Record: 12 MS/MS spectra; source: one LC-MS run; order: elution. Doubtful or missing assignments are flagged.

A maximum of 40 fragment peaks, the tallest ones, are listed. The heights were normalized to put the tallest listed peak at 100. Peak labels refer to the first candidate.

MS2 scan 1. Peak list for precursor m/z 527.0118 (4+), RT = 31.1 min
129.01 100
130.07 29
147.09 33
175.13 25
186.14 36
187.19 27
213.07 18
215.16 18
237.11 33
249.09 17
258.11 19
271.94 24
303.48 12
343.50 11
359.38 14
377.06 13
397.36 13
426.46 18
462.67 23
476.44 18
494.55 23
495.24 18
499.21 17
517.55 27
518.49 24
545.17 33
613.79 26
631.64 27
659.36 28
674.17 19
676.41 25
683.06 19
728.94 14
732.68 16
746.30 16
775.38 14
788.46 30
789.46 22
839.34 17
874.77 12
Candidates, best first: no reliable match

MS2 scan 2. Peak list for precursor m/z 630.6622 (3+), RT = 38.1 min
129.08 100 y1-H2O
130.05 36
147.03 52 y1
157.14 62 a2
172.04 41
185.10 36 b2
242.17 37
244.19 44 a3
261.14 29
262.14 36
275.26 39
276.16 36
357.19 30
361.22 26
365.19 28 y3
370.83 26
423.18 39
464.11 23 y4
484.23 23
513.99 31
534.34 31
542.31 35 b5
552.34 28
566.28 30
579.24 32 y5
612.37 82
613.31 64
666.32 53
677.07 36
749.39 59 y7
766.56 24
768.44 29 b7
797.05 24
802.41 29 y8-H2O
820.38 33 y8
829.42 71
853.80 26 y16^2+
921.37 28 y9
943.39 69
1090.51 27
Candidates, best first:
* LASRNPESNTAGLDVFAK (0.99)
Mods: none; Chemical formula: C81H132N24O28; Calculated monoisotopic mass: 1888.9643 Da; Mass error: +0.3 ppm

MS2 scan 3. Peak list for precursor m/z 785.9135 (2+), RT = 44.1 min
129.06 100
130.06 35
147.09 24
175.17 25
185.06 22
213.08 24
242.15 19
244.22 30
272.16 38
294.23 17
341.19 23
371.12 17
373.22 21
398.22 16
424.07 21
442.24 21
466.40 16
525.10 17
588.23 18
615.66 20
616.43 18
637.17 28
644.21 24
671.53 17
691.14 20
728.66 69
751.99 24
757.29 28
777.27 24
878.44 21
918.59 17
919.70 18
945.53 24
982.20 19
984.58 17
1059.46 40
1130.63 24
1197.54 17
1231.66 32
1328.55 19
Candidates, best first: no peptide assigned

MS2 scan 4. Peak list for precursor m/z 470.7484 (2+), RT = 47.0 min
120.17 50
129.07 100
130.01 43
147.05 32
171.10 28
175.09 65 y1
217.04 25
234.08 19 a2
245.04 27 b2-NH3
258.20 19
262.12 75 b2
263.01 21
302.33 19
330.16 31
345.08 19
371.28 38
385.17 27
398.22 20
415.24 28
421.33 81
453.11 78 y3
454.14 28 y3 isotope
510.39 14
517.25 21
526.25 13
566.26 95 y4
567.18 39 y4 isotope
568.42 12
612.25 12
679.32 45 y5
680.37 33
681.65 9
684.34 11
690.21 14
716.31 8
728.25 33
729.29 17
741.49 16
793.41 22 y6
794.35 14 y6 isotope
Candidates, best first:
* FNILYDR (0.90)
Mods: none; Chemical formula: C44H65N11O12; Calculated monoisotopic mass: 939.4814 Da; Mass error: +0.9 ppm

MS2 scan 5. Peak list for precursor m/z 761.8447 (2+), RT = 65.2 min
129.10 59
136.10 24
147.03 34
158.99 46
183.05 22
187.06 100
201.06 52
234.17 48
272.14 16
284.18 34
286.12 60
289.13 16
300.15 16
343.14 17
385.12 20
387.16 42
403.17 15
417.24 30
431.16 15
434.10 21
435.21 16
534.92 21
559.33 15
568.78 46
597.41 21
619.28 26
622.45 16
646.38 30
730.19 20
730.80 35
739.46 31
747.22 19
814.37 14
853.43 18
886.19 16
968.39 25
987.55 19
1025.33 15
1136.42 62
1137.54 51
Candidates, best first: unknown

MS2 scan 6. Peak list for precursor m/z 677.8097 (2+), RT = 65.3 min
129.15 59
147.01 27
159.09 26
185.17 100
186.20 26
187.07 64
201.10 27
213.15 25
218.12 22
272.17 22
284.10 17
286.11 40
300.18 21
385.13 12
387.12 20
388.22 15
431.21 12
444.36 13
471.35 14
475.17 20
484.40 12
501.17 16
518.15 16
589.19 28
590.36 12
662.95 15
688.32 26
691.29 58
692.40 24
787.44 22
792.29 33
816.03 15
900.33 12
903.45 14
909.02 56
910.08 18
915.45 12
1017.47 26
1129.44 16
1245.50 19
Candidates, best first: no reliable match

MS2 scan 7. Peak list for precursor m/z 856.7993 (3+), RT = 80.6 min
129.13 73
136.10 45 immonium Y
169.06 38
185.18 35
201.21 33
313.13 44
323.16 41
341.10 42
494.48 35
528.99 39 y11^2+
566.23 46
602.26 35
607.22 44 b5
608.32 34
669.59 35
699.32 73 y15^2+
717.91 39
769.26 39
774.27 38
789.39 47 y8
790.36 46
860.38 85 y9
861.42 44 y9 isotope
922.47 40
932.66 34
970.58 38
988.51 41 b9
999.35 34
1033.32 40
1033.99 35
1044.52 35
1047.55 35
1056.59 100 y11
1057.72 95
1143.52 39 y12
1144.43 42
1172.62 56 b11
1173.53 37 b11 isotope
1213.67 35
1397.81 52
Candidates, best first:
* DKYSLPGNLLAPGVSPVASSVGVGQR (0.90)
Mods: none; Chemical formula: C113H186N32O36; Calculated monoisotopic mass: 2567.3708 Da; Mass error: +2.1 ppm

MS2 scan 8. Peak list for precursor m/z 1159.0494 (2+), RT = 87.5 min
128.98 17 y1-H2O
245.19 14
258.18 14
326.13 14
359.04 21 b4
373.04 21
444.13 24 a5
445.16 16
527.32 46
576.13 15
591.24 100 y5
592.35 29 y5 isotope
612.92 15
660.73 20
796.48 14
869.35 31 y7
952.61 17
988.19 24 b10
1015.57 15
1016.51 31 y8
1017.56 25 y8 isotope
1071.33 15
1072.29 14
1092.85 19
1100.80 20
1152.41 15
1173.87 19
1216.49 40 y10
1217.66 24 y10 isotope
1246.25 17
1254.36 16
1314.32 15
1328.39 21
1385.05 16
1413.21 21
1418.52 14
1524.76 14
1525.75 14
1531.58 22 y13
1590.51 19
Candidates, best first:
* VDSGIQEGSDISIFYDPM(ox)ISK (0.90)
Mods: oxidation on M18; Chemical formula: C101H157N23O37S; Calculated monoisotopic mass: 2316.0831 Da; Mass error: +0.5 ppm

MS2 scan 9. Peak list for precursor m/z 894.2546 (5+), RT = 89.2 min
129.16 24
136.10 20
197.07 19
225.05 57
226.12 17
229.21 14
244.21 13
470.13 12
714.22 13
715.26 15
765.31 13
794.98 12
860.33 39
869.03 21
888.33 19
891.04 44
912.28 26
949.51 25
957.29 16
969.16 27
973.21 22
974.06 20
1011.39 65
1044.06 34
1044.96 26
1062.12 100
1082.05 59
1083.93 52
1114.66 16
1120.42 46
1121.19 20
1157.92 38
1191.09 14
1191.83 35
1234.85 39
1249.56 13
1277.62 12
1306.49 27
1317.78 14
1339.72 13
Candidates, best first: unassigned

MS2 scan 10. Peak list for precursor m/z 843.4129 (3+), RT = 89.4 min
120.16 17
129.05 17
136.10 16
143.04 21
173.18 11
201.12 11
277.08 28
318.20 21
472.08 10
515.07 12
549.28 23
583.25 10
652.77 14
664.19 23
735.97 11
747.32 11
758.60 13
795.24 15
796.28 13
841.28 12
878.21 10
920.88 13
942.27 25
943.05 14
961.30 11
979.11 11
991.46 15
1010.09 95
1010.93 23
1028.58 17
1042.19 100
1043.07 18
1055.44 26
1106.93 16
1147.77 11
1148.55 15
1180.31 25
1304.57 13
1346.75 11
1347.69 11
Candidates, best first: unidentified

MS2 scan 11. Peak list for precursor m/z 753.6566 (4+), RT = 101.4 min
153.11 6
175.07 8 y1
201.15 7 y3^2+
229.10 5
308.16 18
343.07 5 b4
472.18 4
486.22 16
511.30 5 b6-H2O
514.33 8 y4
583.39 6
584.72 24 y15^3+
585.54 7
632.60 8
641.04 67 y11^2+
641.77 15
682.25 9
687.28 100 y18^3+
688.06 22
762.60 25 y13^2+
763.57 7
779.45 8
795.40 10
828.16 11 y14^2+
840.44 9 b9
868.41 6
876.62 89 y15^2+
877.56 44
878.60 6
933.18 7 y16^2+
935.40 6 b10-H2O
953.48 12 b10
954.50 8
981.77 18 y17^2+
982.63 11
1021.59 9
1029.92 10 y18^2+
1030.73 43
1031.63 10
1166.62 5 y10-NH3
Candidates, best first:
* ASPSSVDPVIPPIPMNEPPPGFRDILLR (0.90)
Mods: none; Chemical formula: C137H219N35O39S; Calculated monoisotopic mass: 3010.5950 Da; Mass error: +0.8 ppm

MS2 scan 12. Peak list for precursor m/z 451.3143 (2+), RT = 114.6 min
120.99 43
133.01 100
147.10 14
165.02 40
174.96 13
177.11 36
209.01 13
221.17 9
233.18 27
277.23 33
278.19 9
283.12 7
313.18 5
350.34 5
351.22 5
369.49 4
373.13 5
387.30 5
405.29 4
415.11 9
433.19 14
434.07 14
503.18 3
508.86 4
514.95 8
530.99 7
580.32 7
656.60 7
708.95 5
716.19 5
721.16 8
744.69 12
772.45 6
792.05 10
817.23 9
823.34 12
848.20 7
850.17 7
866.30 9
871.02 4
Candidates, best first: none found

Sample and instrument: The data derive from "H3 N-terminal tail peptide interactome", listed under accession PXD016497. The sample under study is from Xenopus laevis. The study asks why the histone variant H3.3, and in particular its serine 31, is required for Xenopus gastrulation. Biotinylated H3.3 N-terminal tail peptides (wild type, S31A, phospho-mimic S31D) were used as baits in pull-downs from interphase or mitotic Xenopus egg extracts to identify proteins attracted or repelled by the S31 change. Experimental condition: material: egg extract; extract: biotinylated H3.3 N-terminal tail peptide pull-down, streptavidin beads. The digestion used trypsin. Setup: Orbitrap Fusion, HCD. The fragment scans are low resolution (about ±0.5 m/z).